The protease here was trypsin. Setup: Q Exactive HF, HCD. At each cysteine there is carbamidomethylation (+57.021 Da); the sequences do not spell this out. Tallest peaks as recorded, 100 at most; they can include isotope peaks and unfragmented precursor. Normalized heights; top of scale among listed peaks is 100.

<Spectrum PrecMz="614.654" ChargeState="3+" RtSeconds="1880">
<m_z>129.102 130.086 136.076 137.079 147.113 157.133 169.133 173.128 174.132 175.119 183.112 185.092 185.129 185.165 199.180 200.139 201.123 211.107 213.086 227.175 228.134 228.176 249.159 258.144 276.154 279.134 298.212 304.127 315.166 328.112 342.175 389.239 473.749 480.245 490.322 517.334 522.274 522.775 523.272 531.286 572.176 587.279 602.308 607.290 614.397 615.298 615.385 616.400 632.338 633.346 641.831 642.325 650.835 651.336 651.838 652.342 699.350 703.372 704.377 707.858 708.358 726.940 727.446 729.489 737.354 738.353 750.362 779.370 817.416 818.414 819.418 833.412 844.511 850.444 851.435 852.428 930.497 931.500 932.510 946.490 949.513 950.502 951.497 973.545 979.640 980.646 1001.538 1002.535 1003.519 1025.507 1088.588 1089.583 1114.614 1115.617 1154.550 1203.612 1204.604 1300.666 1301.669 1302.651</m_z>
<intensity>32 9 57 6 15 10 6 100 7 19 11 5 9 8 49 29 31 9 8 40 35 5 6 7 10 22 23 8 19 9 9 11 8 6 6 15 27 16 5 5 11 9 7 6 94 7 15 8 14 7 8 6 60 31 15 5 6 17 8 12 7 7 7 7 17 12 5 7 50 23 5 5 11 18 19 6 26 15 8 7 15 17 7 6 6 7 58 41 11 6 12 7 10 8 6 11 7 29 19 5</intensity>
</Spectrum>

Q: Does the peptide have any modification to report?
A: Nope.

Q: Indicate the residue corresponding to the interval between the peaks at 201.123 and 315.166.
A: The distance between the peaks is 114.043, which fits the residue mass of asparagine (N), 114.043.

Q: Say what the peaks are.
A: 147.113 is y1 +K, 276.154 is y2 +E, 389.239 is y3 +I, 517.334 is y4 +K, 616.400 is y5 +V, 729.489 is y6 +I, 844.511 is y7 +D, 973.545 is y8 +E, 1088.588 is y9 +D, 1203.612 is y10 +D, 602.308 is y10²⁺, 1300.666 is y11 +P, 650.835 is y11²⁺, 707.858 is y12²⁺ +N, 201.123 is b2 +SL, 315.166 is b3 +N, 129.102 is y1-H2O, 130.086 is y1-NH3, 258.144 is y2-H2O, 641.831 is y11-H2O²⁺, 699.350 is y12-NH3²⁺, 183.112 is b2-H2O, 737.354 is b7-NH3, 173.128 is a2, 328.112 is int(PDD), 342.175 is int(NLN), 174.132 is a2 iso1, 651.336 is y11²⁺ iso1, 651.838 is y11²⁺ iso2, 652.342 is y11²⁺ iso3, 708.358 is y12²⁺ iso1, 738.353 is b7-NH3 iso1, 1089.583 is y9 iso1, 1301.669 is y11 iso1

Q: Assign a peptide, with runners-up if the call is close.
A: SLNLNPDDEDIVKIEK
Probability correct: 0.99
Other possibilities: none found

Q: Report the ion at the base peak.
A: m/z 173.128 is identified as a2, representing the first 2 residues (SL), charge 1+, minus CO.

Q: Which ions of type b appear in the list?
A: b2 and b3.

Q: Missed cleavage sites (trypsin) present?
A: 1 found, after K13.

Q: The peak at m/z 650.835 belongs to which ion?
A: That peak, m/z 650.835, is y11²⁺: the last 11 residues (PDDEDIVKIEK), charge 2+.